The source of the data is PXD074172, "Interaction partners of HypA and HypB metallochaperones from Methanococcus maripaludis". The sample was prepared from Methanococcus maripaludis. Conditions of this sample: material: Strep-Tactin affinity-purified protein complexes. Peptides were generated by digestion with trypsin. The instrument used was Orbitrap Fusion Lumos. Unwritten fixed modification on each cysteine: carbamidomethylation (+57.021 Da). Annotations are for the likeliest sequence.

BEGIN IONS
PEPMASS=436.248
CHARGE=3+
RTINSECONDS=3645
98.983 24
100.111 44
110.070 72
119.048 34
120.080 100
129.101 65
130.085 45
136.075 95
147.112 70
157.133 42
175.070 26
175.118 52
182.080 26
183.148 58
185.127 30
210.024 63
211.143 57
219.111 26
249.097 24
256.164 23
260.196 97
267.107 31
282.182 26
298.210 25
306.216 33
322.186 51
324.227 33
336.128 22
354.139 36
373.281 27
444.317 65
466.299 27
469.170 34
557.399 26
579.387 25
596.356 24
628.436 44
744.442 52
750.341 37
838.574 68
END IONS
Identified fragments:
- 110.070: immonium H
- 129.101: y1-H2O+
- 130.085: y1-NH3+
- 147.112: y1+
- 175.070: a2+
- 256.164: ALA internal
- 260.196: y2+
- 282.182: PLA internal
- 298.210: LAL internal
- 336.128: SEH-H2O internal
- 354.139: SEH internal
- 373.281: y3+
- 444.317: y4+
- 466.299: PLALA internal
- 469.170: b4+
- 557.399: y5+
- 579.387: PLALAI internal
- 596.356: y11++
- 628.436: y6+
- 750.341: b7+
- 838.574: y8+
Interpretation: N[+0.9840]SEHPLALAILK (98%)
Mods: deamidation on N1; Calculated monoisotopic mass: 1305.7293 Da; Share of listed intensity explained: 50%; Bond coverage: 8 of 11; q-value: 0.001; Observed mass: 1305.722 Da